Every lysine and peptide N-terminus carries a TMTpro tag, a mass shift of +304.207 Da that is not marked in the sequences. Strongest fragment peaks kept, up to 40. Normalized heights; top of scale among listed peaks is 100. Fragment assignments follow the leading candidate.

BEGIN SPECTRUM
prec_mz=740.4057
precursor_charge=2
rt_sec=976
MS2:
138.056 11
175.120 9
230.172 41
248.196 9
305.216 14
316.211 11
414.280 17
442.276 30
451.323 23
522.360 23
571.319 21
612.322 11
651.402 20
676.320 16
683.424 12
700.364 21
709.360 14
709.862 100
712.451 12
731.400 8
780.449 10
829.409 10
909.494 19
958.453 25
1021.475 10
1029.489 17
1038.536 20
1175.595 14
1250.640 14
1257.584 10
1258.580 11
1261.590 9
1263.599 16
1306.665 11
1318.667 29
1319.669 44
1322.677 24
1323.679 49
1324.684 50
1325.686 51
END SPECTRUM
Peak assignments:
442.276: b1
958.453: b5
522.360: y2
451.323: y1
700.364: b3
571.319: b2
1038.536: y6
651.402: y3
909.494: y5
414.280: a1
1029.489: b6
305.216: whole tag
829.409: b4
780.449: y4
731.400: p-H2O²⁺
Proposed peptide: HEEEEAK
Match confidence: 99%
Mods: only the fixed ones; Elemental formula: C51[13C]14H104N12[15N]4O22; Theoretical neutral mass: 1478.7862 Da; Precursor mass error: +7.2 ppm; Matched intensity: 32%; Cleavages seen: 6 of 6; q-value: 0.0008; Species: Mus musculus; Neutral mass: 1478.797 Da; Order not fixed by the main ion series: none

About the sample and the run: The sample was prepared from Mus musculus. Proteins were proteolysed with trypsin. The measurements used Orbitrap Exploris 480 as the mass spectrometer and HCD for fragmentation.